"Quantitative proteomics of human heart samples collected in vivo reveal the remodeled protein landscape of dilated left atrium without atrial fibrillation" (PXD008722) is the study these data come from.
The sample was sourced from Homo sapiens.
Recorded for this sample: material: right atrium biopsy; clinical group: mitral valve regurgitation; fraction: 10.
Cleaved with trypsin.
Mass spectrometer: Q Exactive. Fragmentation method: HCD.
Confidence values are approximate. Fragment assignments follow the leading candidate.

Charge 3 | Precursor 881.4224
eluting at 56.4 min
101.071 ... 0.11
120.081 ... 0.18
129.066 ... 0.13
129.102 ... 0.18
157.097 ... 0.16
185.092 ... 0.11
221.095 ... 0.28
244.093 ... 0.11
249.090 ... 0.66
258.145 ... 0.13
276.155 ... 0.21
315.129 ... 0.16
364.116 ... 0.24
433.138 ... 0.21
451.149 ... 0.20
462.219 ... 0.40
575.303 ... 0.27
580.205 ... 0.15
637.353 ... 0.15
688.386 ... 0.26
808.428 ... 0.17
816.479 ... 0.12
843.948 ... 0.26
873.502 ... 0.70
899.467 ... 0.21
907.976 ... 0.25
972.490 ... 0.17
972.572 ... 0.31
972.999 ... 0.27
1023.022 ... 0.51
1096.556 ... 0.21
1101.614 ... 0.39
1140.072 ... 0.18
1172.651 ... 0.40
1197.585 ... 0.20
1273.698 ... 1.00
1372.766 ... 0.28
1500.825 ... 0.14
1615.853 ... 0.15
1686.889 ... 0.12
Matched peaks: 276.155 y2+ +EK, 462.219 y4+ +GE, 575.303 y5+ +L, 688.386 y6+ +L, 816.479 y7+ +K, 873.502 y8+ +G, 972.572 y9+ +V, 1101.614 y10+ +E, 1172.651 y11+ +A, 1273.698 y12+ +T, 637.353 y12++, 1372.766 y13+ +V, 1500.825 y14+ +Q, 1615.853 y15+ +D, 808.428 y15++, 1686.889 y16+ +A, 843.948 y16++, 907.976 y17++ +Q, 972.490 y18++ +E, 1023.022 y19++ +T, 1096.556 y20++ +F, 1140.072 y21++ +S, 1197.585 y22++ +D, 249.090 b2+ +M(ox)T, 364.116 b3+ +D, 451.149 b4+ +S, 129.102 y1-H2O+, 258.145 y2-H2O+, 899.467 y17-NH3++, 185.092 b2-CH4SO+, 433.138 b4-H2O+, 580.205 b5-H2O+, 221.095 a2+, 157.097 int. VG, 244.093 int. DQ, 315.129 int. QAD, 101.071 immonium Q, 120.081 immonium F, 972.999 y18++ M+1
Sequence: M(ox)TDSFTEQADQVTAEVGKLLGEEK - confident, 99%
Monoisotopic mass: 2641.2429 Da; Precursor error: +0.9 ppm; From protein: Dihydropteridine reductase (QDPR, P09417); Measured neutral mass: 2641.245 Da; Order not shown by the fragments: M1-T2, G21-E22, E23-K24